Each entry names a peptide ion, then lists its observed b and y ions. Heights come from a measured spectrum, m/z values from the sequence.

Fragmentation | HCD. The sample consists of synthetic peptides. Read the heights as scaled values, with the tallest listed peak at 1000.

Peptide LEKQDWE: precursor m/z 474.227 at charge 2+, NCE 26
<148.060, 540> y1
<243.134, 730> b2
<334.140, 120> y2
<371.229, 30> b3
<400.701, 190> b6^2+
<499.287, 50> b4
<577.225, 40> y4
<614.314, 280> b5
<705.320, 1000> y5
<800.394, 270> b6
<834.363, 740> y6

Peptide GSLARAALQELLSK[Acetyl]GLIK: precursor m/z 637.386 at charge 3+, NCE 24
<145.061, 20> b2
<147.113, 160> y1
<258.145, 20> b3
<260.197, 150> y2
<314.182, 20> b7^2+
<344.224, 40> y6^2+
<370.724, 60> b8^2+
<373.281, 40> y3
<400.766, 180> y7^2+
<430.302, 230> y4
<434.754, 240> b9^2+
<457.308, 80> y8^2+
<485.283, 120> b5
<499.275, 920> b10^2+
<521.829, 30> y9^2+
<555.817, 470> b11^2+
<556.320, 160> b6
<585.858, 50> y10^2+
<600.408, 220> y5
<612.359, 140> b12^2+
<627.357, 160> b7
<642.400, 20> y11^2+
<655.875, 60> b13^2+
<687.440, 1000> y6
<740.441, 300> b8
<740.928, 30> b14^2+
<769.438, 160> b15^2+
<791.488, 20> y14^2+
<800.524, 990> y7
<825.981, 120> b16^2+
<827.007, 100> y15^2+
<868.500, 170> b9
<882.523, 40> b17^2+
<883.549, 60> y16^2+
<913.608, 290> y8
<997.543, 520> b10
<1042.651, 230> y9
<1110.627, 230> b11
<1170.709, 40> y10
<1223.711, 50> b12
<1310.743, 20> b13

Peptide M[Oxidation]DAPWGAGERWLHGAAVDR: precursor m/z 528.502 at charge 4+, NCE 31
<175.119, 160> y1
<263.070, 270> b2
<290.146, 20> y2
<334.107, 190> b3
<363.188, 90> y7^2+
<389.214, 30> y3
<394.216, 20> y10^3+
<460.251, 100> y4
<479.916, 10> y13^3+
<498.924, 110> y14^3+
<531.289, 60> y5
<560.950, 190> y15^3+
<588.310, 330> y6
<590.820, 30> y10^2+
<593.301, 1000> y16^3+
<616.980, 190> y17^3+
<655.322, 70> y18^3+
<683.852, 130> y12^2+
<719.371, 80> y13^2+
<725.369, 70> y7
<747.882, 560> y14^2+
<840.921, 300> y15^2+
<889.448, 40> y16^2+

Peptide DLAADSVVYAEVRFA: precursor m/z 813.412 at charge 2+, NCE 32
<229.118, 760> b2
<300.155, 640> b3
<371.193, 180> b4
<428.222, 30> y7^2+
<486.219, 70> b5
<573.251, 100> b6
<672.320, 70> b7
<692.373, 240> y6
<771.388, 40> b8
<855.436, 760> y7
<954.504, 1000> y8
<1053.573, 260> y9
<1140.605, 380> y10
<1255.632, 390> y11
<1326.669, 240> y12
<1397.706, 130> y13